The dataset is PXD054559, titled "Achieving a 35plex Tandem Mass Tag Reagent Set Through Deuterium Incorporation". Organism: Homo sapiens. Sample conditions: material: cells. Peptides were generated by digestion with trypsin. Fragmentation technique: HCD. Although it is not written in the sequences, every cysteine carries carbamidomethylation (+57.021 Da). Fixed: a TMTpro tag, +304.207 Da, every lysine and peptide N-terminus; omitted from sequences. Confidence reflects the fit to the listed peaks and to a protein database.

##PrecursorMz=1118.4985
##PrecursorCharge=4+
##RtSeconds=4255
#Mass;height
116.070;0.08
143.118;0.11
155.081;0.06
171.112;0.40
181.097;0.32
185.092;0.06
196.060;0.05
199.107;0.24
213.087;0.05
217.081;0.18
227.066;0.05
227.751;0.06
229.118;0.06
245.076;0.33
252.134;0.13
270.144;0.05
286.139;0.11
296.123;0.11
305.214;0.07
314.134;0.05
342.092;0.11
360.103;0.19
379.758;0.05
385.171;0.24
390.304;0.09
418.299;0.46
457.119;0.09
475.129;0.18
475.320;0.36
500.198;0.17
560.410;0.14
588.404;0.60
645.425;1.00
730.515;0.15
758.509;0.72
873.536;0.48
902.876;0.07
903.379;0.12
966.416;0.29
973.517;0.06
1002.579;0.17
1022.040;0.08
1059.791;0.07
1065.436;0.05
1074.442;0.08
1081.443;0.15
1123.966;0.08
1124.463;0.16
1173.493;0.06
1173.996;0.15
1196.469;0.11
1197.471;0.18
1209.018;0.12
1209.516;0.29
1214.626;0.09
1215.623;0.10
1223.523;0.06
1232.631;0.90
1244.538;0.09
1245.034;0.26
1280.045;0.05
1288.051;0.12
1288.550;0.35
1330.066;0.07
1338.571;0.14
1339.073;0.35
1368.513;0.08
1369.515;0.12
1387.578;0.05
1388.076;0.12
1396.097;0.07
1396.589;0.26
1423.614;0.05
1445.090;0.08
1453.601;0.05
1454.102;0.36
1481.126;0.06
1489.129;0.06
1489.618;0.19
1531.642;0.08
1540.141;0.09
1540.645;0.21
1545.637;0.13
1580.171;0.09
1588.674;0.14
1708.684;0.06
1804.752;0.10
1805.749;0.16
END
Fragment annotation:
645.425  b4
1232.631  b9
758.509  b5
588.404  b3
873.536  b6
418.299  b1
475.320  b2
966.416  y8
385.171  int DPTA
360.103  int DED
475.129  int DEDD
500.198  int PTADD
1002.579  b7
1805.749  y16 isotope
1081.443  y9
730.515  a5
560.410  a3
252.134  int PTA-H2O
1369.515  y12 isotope
903.379  y16^2+ isotope
342.092  int DED-H2O
296.123  int DPT-H2O
286.139  int GID
1196.469  y10
1215.623  b9-H2O isotope
1804.752  y16
1214.626  b9-H2O
390.304  a1
1368.513  y12
305.214  cleaved tag
902.876  y16^2+
314.134  int DPT
270.144  int PTA
Candidate sequences:
- LGLGIDEDDPTADDTSAAVTEEM[+15.9949]PPLEGDDDTSRMEEVD, strong
Molecular formula: C176[13C]7H289N43[15N]2O80S2; Monoisotopic mass: 4469.9546 Da; Error: +2.3 ppm; Matched intensity: 52%; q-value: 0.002; Protein match: Heat shock protein HSP 90-alpha (HSP90AA1, P07900); Protein's organism: Homo sapiens